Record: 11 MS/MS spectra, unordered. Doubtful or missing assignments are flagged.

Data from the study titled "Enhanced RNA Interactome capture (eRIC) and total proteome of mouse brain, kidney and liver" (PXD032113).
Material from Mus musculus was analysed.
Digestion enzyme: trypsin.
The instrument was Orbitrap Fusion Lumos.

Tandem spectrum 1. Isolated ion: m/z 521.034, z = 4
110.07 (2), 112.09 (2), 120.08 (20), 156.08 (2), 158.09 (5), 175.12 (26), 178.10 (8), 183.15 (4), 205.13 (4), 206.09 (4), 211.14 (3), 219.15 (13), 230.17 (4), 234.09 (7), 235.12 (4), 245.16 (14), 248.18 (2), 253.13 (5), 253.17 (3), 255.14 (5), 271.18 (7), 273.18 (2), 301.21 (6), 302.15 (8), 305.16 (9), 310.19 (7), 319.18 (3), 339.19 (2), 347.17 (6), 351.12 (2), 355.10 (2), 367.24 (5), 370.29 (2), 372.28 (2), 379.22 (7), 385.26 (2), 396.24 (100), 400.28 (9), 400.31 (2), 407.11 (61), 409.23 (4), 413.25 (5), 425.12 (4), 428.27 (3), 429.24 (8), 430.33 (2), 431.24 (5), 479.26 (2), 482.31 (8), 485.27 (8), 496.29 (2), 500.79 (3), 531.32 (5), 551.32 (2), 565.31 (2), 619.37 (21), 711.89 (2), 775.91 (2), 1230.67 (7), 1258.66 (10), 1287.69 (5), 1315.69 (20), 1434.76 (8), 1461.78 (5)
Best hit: [+229.1629]-AVMEALREEGFPIRPH, probability 99%
Monoisotopic mass: 2080.1091 Da
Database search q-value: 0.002
Source protein: Leucine-rich PPR motif-containing protein, mitochondrial (Lrpprc, Q6PB66)
Neutral mass: 2080.107 Da
Peptide ends: one end was not made by the enzyme
Matched peaks: 156.08 [y1]; 253.13 [y2]; 409.23 [y3]; 619.37 [y5]; 310.19 [y5²⁺]; 775.91 [y13²⁺]; 301.21 [b1]; 400.28 [b2]; 531.32 [b3]; 500.79 [b7²⁺]; 565.31 [b8²⁺]; 1258.66 [b9]; 1315.69 [b10]; 235.12 [y2-H2O]; 372.28 [a2]; 1230.67 [a9]; 1287.69 [a10]; 367.24 [PIR internal]; 110.07 [imm. H]; 112.09 [imm. R-NH3]; 120.08 [imm. F]; 230.17 [whole tag]

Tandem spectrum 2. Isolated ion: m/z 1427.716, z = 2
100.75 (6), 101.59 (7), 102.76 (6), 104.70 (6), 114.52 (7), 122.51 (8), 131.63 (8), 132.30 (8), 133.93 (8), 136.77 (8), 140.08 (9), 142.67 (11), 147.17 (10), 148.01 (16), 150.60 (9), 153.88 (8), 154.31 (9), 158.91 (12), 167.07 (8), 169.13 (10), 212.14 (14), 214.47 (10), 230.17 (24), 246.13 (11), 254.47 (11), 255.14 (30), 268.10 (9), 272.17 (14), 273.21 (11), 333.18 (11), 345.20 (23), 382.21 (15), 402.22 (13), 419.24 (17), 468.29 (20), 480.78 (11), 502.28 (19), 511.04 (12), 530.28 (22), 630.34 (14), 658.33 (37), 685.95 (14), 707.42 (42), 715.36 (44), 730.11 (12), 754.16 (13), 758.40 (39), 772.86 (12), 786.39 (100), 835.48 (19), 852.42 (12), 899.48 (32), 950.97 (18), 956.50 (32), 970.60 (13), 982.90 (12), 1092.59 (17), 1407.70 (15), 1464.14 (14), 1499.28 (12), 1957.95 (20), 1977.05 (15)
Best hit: [+229.1629]-DGQQGAIGPP[+15.9949]GPQGEQGAEGAPAAPVPR, probability 35%
Neutral mass: 2853.417 Da
Matched peaks: 272.17 [y2]; 468.29 [y4]; 707.42 [y7]; 835.48 [y9]; 1092.59 [y12]; 345.20 [b1]; 402.22 [b2]; 530.28 [b3]; 658.33 [b4]; 715.36 [b5]; 786.39 [b6]; 899.48 [b7]; 956.50 [b8]; 255.14 [y2-NH3]; 502.28 [a3]; 630.34 [a4]; 758.40 [a6]; 230.17 [whole tag]

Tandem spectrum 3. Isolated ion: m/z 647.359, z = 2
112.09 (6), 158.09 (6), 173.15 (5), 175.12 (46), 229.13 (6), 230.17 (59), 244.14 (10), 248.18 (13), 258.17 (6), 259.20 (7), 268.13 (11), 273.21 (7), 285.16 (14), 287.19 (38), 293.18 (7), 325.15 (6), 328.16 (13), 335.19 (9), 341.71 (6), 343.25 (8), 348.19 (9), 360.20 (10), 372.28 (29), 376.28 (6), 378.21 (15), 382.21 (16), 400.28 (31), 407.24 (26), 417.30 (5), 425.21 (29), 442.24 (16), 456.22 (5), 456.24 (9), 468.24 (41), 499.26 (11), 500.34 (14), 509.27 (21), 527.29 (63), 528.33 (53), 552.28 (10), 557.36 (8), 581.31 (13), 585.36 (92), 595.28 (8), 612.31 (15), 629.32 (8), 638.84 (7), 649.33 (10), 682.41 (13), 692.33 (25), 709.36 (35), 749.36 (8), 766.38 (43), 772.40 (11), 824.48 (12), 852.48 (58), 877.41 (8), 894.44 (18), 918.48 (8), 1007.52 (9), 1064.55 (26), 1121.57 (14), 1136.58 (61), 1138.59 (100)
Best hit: [+229.1629]-GLQGPP[+15.9949]GPP[+15.9949]GR, probability 75%
Neutral mass: 1292.703 Da
Matched peaks: 175.12 [y1]; 442.24 [y4]; 499.26 [y5]; 612.31 [y6]; 709.36 [y7]; 766.38 [y8]; 894.44 [y9]; 1007.52 [y10]; 287.19 [b1]; 400.28 [b2]; 528.33 [b3]; 585.36 [b4]; 682.41 [b5]; 852.48 [b7]; 158.09 [y1-NH3]; 328.16 [y3-NH3]; 425.21 [y4-NH3]; 595.28 [y6-NH3]; 692.33 [y7-NH3]; 749.36 [y8-NH3]; 877.41 [y9-NH3]; 259.20 [a1]; 372.28 [a2]; 500.34 [a3]; 557.36 [a4]; 824.48 [a7]; 638.84 [precursor-NH3²⁺]; 268.13 [GPP[+15.9949] internal]; 325.15 [GPP[+15.9949]G internal]; 112.09 [imm. R-NH3]; 230.17 [whole tag]

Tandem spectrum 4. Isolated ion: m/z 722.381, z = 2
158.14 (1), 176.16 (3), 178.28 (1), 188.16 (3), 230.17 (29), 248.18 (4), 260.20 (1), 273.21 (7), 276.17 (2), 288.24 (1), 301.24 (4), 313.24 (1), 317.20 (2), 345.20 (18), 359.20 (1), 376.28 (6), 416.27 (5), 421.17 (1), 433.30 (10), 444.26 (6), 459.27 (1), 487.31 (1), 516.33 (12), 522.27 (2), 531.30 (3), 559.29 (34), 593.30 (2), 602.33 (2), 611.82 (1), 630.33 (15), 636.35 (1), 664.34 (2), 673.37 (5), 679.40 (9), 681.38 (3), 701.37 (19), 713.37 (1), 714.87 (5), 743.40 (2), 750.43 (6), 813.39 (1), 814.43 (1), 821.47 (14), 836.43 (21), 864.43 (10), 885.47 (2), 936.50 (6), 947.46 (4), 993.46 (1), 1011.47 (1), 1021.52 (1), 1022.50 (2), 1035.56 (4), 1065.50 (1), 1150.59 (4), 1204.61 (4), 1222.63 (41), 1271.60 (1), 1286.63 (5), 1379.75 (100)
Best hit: [+229.1629]-DVDAAFM[+31.9898]GK[+229.1629], probability 90%
Monoisotopic mass: 1442.7481 Da
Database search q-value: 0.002
Source protein: Keratin, type II cytoskeletal 1b (Krt77, Q6IFZ6)
Neutral mass: 1442.747 Da
Matched peaks: 376.28 [y1]; 433.30 [y2]; 743.40 [y4]; 814.43 [y5]; 885.47 [y6]; 345.20 [b1]; 444.26 [b2]; 559.29 [b3]; 630.33 [b4]; 701.37 [b5]; 1011.47 [b7]; 317.20 [a1]; 416.27 [a2]; 531.30 [a3]; 602.33 [a4]; 673.37 [a5]; 713.37 [precursor-H2O²⁺]; 230.17 [whole tag]

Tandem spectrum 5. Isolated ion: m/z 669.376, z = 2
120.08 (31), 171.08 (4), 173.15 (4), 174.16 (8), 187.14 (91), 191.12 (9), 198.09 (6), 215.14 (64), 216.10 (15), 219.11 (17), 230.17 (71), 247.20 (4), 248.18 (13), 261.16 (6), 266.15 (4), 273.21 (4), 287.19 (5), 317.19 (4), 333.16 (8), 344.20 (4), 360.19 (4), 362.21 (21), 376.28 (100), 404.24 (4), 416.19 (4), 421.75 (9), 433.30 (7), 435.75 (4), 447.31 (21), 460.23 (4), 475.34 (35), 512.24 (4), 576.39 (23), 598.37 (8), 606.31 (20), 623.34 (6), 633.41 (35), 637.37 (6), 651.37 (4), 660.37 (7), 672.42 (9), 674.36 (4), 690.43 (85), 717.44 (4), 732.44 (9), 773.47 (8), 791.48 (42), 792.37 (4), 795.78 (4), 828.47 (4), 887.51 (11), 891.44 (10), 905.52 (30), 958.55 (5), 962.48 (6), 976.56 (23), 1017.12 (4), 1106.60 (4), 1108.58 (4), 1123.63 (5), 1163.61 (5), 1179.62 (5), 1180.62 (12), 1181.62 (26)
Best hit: TLFANTGGTVK[+229.1629], probability 90%
Monoisotopic mass: 1336.7554 Da
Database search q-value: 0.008
Source protein: Polypyrimidine tract-binding protein 2 (Ptbp2, Q91Z31)
Neutral mass: 1336.737 Da
Matched peaks: 376.28 [y1]; 475.34 [y2]; 576.39 [y3]; 633.41 [y4]; 690.43 [y5]; 791.48 [y6]; 905.52 [y7]; 976.56 [y8]; 1123.63 [y9]; 215.14 [b2]; 362.21 [b3]; 672.42 [y5-H2O]; 773.47 [y6-H2O]; 887.51 [y7-H2O]; 958.55 [y8-H2O]; 1106.60 [y9-NH3]; 344.20 [b3-H2O]; 187.14 [a2]; 660.37 [precursor-H2O²⁺]; 191.12 [FA-CO internal]; 198.09 [NT-H2O internal]; 216.10 [NT internal]; 219.11 [FA internal]; 261.16 [LF internal]; 333.16 [FAN internal]; 120.08 [imm. F]; 230.17 [whole tag]

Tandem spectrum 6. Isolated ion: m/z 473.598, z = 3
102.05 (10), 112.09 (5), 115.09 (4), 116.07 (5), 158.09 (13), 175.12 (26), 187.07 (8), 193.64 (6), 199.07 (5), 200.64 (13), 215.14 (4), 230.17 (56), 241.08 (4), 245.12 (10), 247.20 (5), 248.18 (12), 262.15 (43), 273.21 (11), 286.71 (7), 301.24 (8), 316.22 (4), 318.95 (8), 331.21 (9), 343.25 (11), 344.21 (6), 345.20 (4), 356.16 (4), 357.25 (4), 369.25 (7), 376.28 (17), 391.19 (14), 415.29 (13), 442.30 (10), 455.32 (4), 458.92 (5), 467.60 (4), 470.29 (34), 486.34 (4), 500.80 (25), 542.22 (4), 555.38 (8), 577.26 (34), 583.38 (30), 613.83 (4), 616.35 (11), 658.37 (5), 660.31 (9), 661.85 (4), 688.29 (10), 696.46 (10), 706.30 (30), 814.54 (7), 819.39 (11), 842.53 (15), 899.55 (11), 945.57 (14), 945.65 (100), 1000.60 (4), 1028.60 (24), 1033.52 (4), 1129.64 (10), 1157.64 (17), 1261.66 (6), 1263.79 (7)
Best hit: [+229.1629]-RTLLEGEESR, probability 99%
Monoisotopic mass: 1417.7728 Da
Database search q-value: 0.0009
Source protein: Keratin, type II cytoskeletal 1 (KRT1, P04264)
Neutral mass: 1417.772 Da
Peptide ends: one end was not made by the enzyme
Matched peaks: 175.12 [y1]; 262.15 [y2]; 391.19 [y3]; 577.26 [y5]; 706.30 [y6]; 819.39 [y7]; 1033.52 [y9]; 193.64 [b1²⁺]; 357.25 [b4²⁺]; 842.53 [b5]; 899.55 [b6]; 1028.60 [b7]; 1157.64 [b8]; 158.09 [y1-NH3]; 245.12 [y2-NH3]; 688.29 [y6-H2O]; 470.29 [b2-NH3]; 583.38 [b3-NH3]; 696.46 [b4-NH3]; 613.83 [b9-H2O²⁺]; 814.54 [a5]; 1000.60 [a7]; 1129.64 [a8]; 467.60 [precursor-H2O³⁺]; 187.07 [EG internal]; 215.14 [TL internal]; 102.05 [imm. E]; 112.09 [imm. R-NH3]; 230.17 [whole tag]

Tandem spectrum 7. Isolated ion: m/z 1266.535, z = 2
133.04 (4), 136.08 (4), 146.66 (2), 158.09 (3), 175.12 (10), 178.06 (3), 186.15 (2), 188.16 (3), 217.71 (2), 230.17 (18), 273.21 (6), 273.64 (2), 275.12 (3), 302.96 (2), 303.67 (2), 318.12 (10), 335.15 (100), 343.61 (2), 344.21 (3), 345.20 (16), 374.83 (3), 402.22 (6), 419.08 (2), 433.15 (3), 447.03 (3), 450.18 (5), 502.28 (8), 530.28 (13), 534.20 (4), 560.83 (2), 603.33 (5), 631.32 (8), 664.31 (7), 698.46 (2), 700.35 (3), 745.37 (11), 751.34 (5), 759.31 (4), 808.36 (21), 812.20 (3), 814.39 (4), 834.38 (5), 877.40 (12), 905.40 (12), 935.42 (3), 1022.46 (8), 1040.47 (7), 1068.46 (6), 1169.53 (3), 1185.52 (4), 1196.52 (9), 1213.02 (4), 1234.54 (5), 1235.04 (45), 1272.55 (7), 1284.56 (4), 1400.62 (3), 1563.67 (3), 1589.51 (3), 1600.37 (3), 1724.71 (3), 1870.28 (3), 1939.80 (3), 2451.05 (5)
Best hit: [+229.1629]-N[+0.9840]GQTNC[+57.0215]YQSYSTM[+15.9949]SITDC[+57.0215]R, probability 98%
Monoisotopic mass: 2531.0566 Da
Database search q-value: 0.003
Source protein: Ribonuclease pancreatic (RNASE1, P61823)
Neutral mass: 2531.055 Da
Matched peaks: 175.12 [y1]; 335.15 [y2]; 450.18 [y3]; 664.31 [y5]; 751.34 [y6]; 345.20 [b1]; 402.22 [b2]; 530.28 [b3]; 631.32 [b4]; 745.37 [b5]; 905.40 [b6]; 1068.46 [b7]; 1196.52 [b8]; 158.09 [y1-NH3]; 318.12 [y2-NH3]; 433.15 [y3-NH3]; 534.20 [y4-NH3]; 834.38 [y7-CH4SO]; 935.42 [y8-CH4SO]; 1022.46 [y9-CH4SO]; 1185.52 [y10-CH4SO]; 1272.55 [y11-CH4SO]; 1400.62 [y12-CH4SO]; 1563.67 [y13-CH4SO]; 502.28 [a3]; 603.33 [a4]; 877.40 [a6]; 1040.47 [a7]; 1234.54 [precursor-CH4SO²⁺]; 133.04 [imm. C(cam)]; 136.08 [imm. Y]; 230.17 [whole tag]

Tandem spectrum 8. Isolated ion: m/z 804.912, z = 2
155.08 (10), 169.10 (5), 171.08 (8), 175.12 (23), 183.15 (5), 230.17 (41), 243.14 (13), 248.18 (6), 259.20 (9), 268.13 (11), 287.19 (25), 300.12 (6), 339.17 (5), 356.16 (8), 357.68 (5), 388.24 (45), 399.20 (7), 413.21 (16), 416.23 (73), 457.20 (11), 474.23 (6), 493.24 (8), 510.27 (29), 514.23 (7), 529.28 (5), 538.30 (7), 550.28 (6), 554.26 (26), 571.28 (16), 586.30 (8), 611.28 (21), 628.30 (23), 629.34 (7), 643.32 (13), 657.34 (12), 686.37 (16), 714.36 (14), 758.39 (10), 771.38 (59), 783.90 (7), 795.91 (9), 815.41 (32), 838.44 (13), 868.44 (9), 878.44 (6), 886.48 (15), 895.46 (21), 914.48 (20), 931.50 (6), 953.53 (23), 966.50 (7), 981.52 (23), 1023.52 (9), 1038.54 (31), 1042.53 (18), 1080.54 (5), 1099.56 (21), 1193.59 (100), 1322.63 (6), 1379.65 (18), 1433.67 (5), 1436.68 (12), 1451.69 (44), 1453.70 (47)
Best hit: [+229.1629]-GEP[+15.9949]GGAGPIGPP[+15.9949]GER, probability 75%
Neutral mass: 1607.809 Da
Matched peaks: 175.12 [y1]; 474.23 [y4]; 571.28 [y5]; 628.30 [y6]; 838.44 [y8]; 895.46 [y9]; 966.50 [y10]; 1023.52 [y11]; 1080.54 [y12]; 1193.59 [y13]; 1322.63 [y14]; 287.19 [b1]; 416.23 [b2]; 529.28 [b3]; 586.30 [b4]; 643.32 [b5]; 714.36 [b6]; 771.38 [b7]; 868.44 [b8]; 981.52 [b9]; 1038.54 [b10]; 457.20 [y4-NH3]; 554.26 [y5-NH3]; 611.28 [y6-NH3]; 878.44 [y9-NH3]; 259.20 [a1]; 388.24 [a2]; 686.37 [a6]; 953.53 [a9]; 795.91 [precursor-H2O²⁺]; 155.08 [GP internal]; 171.08 [P[+15.9949]G internal]; 268.13 [GPP[+15.9949] internal]; 300.12 [EP[+15.9949]G internal]; 356.16 [P[+15.9949]GGAG internal]; 230.17 [whole tag]

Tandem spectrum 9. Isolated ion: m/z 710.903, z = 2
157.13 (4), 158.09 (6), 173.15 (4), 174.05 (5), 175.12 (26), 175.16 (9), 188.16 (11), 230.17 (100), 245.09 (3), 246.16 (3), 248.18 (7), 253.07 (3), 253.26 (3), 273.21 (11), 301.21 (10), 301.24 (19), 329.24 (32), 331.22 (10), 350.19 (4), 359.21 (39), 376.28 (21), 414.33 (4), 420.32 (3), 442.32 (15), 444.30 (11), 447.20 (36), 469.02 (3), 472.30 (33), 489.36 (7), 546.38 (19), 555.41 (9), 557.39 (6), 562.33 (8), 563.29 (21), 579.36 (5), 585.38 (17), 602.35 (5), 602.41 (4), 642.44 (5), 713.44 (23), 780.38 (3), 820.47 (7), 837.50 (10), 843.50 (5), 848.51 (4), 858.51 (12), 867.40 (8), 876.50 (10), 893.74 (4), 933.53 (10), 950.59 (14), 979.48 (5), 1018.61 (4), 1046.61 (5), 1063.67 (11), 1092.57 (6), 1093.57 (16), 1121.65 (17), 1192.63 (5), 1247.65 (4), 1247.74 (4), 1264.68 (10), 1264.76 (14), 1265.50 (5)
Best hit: [+229.1629]-VLISTDVW[+31.9898]AR, probability 90%
Monoisotopic mass: 1419.7925 Da
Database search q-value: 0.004
Neutral mass: 1419.791 Da
Matched peaks: 175.12 [y1]; 246.16 [y2]; 563.29 [y4]; 979.48 [y8]; 1092.57 [y9]; 329.24 [b1]; 442.32 [b2]; 555.41 [b3]; 642.44 [b4]; 858.51 [b6]; 158.09 [y1-NH3]; 447.20 [y3-NH3]; 301.24 [a1]; 414.33 [a2]; 230.17 [whole tag]

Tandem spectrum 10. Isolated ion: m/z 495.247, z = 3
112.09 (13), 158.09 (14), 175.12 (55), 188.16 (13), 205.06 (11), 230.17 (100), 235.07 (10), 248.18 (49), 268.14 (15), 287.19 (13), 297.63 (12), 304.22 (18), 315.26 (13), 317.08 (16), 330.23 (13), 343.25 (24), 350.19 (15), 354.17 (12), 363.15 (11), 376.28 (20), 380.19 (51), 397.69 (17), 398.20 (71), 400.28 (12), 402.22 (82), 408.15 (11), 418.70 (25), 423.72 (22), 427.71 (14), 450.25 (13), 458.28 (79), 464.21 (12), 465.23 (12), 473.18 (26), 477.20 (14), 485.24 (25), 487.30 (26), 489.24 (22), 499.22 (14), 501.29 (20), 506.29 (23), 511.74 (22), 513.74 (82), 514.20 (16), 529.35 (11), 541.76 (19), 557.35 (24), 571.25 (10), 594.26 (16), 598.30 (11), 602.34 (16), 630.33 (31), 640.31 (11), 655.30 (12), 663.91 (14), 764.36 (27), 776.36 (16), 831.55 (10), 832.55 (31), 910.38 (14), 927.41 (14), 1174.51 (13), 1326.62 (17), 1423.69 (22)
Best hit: [+229.1629]-GDVESIEAIQR + a calcium ion in place of two protons (+37.947 Da) (site open), probability 90%
Source protein: Leucine-rich PPR motif-containing protein, mitochondrial (Lrpprc, Q6PB66)
Neutral mass: 1482.719 Da
Matched peaks: 175.12 [y1]; 487.30 [y4]; 427.71 [y7²⁺]; 541.76 [y9²⁺]; 287.19 [b1]; 402.22 [b2]; 501.29 [b3]; 630.33 [b4]; 158.09 [y1-NH3]; 418.70 [y7-H2O²⁺]; 602.34 [a4]; 489.24 [precursor-H2O³⁺]; 112.09 [imm. R-NH3]; 230.17 [whole tag]

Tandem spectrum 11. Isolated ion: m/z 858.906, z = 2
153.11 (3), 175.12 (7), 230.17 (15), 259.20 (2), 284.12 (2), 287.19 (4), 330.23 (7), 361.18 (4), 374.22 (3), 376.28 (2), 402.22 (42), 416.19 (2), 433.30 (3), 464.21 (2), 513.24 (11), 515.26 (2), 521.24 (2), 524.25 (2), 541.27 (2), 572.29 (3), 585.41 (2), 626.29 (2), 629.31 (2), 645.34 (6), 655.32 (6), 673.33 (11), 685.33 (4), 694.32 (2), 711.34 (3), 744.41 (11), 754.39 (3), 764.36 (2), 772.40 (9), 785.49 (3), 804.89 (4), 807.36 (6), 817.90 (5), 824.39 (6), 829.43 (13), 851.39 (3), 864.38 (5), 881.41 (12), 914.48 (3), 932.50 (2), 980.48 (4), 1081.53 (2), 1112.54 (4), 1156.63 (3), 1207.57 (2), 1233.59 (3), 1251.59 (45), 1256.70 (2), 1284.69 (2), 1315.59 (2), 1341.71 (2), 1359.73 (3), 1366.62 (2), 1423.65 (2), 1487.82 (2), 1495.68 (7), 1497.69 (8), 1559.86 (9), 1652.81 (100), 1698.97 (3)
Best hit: [+229.1629]-GDP[+15.9949]GTVGP[+15.9949]P[+15.9949]GPM[+15.9949]GER, probability 50% / [+229.1629]-GDP[+15.9949]GTVGP[+15.9949]P[+15.9949]GP[+15.9949]MGER, probability 20%
Neutral mass: 1715.797 Da
Matched peaks for the first candidate: 175.12 [y1]; 361.18 [y3]; 1315.59 [y13]; 287.19 [b1]; 402.22 [b2]; 515.26 [b3]; 572.29 [b4]; 673.33 [b5]; 772.40 [b6]; 829.43 [b7]; 1112.54 [b10]; 541.27 [y5-CH4SO]; 711.34 [y7-CH4SO]; 824.39 [y8-CH4SO]; 881.41 [y9-CH4SO]; 980.48 [y10-CH4SO]; 1081.53 [y11-CH4SO]; 1251.59 [y13-CH4SO]; 1366.62 [y14-CH4SO]; 655.32 [b5-H2O]; 754.39 [b6-H2O]; 259.20 [a1]; 374.22 [a2]; 645.34 [a5]; 744.41 [a6]; 284.12 [GP[+15.9949]P[+15.9949] internal]; 230.17 [whole tag]